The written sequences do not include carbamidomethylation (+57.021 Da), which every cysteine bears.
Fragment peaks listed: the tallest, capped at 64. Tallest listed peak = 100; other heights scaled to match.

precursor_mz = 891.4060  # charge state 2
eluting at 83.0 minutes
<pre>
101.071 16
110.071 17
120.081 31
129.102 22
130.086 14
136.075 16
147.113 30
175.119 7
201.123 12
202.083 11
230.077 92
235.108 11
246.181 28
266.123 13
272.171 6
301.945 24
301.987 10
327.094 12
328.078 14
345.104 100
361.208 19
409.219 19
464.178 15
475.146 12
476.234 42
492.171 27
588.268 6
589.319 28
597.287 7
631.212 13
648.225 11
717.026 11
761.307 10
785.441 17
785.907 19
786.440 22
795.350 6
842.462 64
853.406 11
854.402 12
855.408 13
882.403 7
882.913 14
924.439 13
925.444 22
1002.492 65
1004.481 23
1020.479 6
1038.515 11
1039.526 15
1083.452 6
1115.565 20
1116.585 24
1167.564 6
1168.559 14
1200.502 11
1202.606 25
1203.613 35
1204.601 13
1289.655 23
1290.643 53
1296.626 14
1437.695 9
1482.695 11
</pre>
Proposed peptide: NDDFSSLCGPVIDDVK at M+1
Probability: 90%
Modified residues: only the fixed ones
Share of listed intensity explained: 59%
Neutral mass: 1780.797 Da (M+1 peak)
Assignments: immonium F at 120.081, y1-H2O at 129.102, y1-NH3 at 130.086, y1 at 147.113, internal SL at 201.123, a2 at 202.083, b2 at 230.077, internal FS at 235.108, y2 at 246.181, b3-H2O at 327.094, b3-NH3 at 328.078, b3 at 345.104, y3 at 361.208, a4 at 464.178, b4-NH3 at 475.146, y4 at 476.234, b4 at 492.171, y5 at 589.319, b6-H2O at 648.225, b7-H2O at 761.307, y7 at 785.441, y7 M+1 at 786.440, y8 at 842.462, y9 at 1002.492, y11 at 1202.606, y11 M+1 at 1203.613

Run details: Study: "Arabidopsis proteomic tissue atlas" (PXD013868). This sample is of Arabidopsis thaliana origin. The sample: strain: Columbia-0; genotype: wild type. Enzymatic digestion was performed using trypsin. Instrument: Q Exactive HF (fragmentation by HCD).